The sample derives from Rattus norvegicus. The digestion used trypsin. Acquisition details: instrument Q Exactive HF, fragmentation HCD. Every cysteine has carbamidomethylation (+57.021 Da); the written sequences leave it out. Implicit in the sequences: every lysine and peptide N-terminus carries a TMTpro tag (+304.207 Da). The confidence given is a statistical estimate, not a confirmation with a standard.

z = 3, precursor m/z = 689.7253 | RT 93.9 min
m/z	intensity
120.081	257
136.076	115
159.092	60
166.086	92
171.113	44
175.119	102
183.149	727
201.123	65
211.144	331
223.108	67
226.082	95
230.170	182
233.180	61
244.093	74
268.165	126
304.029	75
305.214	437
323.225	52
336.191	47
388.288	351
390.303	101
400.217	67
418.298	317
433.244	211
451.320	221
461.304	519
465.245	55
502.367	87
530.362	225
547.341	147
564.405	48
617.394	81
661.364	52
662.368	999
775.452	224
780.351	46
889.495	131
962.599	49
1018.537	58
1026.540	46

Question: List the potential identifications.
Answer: LEDINESPKPLGF [confident]

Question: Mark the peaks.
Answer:
662.368,b3
305.214,intact tag
418.298,b1
120.081,immonium F
775.452,b4
433.244,y4
547.341,b2
889.495,b5
268.165,int. PLG
390.303,a1
166.086,y1
617.394,int. SPK
223.108,y2
1018.537,b6
962.599,y6
336.191,y3